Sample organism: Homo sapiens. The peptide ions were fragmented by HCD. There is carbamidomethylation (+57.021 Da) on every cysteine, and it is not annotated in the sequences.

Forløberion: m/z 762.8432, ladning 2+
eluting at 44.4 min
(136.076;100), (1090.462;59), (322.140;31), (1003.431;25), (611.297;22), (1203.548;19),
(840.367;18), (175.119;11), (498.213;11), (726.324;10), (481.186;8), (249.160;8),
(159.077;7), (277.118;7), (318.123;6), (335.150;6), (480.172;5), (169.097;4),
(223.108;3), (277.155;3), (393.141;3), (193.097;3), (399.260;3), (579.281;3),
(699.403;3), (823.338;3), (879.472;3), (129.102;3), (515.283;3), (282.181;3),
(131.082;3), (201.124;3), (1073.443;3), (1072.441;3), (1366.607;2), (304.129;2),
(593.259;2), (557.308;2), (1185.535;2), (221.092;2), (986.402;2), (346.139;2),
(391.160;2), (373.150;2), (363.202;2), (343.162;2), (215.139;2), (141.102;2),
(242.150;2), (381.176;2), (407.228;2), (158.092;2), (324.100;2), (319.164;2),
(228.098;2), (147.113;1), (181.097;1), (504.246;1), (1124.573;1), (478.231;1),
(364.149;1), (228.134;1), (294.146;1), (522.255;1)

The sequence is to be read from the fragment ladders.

Precursor (2+) at m/z 762.8432: neutral mass 1523.672 Da.

y ions: C-terminus first, starting mass water plus a proton (19.018):
y1 175.119: +156.101 = R
y2 335.150: +160.031 = C(+57.02)
y3 498.213: +163.063 = Y
y4 611.297: +113.084 = L/I
y5 726.324: +115.027 = D
y6 840.367: +114.043 = N
y7 1003.431: +163.064 = Y
y8 1090.462: +87.031 = S
y9 1203.548: +113.086 = L/I
y10 1366.607: +163.059 = Y
MH+ minus the last y ion: 158.07 = perhaps A + S, or G + T (order unknown)

Here is the b series, read from the N-terminus and starting from a proton (1.007):
b2 159.077: +158.070 = perhaps A + S, or G + T (order unknown)
b3 322.140: +163.063 = Y
b5 522.255: +200.115 = perhaps L/I + S, or T + V (order unknown)

Sequence with mass gaps: (158.070 Da)YLSYNDLYCR. Leu and Ile weigh the same, so both are written L.

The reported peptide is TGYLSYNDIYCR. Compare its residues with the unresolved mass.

158.070: TG, 158.069 by calculation
Its calculated mass is 1523.671 Da, and the precursor gives 1523.672.

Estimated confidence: 99%
Identified fragments:
136.076	immonium Y
1090.462	y8
322.140	b3
1003.431	y7
611.297	y4
1203.548	y9
840.367	y6
175.119	y1
498.213	y3
726.324	y5
481.186	y3-NH3
249.160	internal YL-CO
159.077	b2
318.123	y2-NH3
335.150	y2
480.172	internal SYND
277.155	internal YL
393.141	internal YND
193.097	internal GY-CO
823.338	y6-NH3
131.082	a2
201.124	internal LS
1073.443	y8-NH3
1366.607	y10
304.129	b3-H2O
1185.535	y9-H2O
221.092	internal GY
986.402	y7-NH3
343.162	internal NDI
158.092	y1-NH3
324.100	internal YC
504.246	b5-H2O
478.231	internal LSYN
294.146	a3
522.255	b5